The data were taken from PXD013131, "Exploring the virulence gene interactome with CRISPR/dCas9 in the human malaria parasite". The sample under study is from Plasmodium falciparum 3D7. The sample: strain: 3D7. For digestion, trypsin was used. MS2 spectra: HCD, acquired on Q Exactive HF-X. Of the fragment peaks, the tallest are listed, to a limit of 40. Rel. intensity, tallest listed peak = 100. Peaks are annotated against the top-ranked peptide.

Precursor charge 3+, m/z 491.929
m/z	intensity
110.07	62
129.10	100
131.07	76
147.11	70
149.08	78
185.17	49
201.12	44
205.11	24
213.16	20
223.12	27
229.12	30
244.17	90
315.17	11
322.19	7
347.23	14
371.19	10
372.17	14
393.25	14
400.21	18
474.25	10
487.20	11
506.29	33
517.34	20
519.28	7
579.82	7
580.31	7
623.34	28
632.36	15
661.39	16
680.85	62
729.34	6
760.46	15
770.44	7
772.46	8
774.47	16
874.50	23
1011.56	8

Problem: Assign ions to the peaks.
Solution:
ion	m/z
y1-H2O	129.10
y1	147.11
y12^2	680.85
imm H	110.07
a2	201.12
y9^2	506.29
b2	229.12
y11^2	623.34
y8	874.50
y5	517.34
y6	632.36
y7	760.46
y3	347.23
internal SFH	372.17
y9	1011.56
y10^2	579.82

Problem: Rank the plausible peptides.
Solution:
#1 LDSFHNKDGLSLK (99%)

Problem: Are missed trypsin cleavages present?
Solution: Missed cleavage count: 1; located after K7.

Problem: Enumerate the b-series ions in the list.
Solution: b2.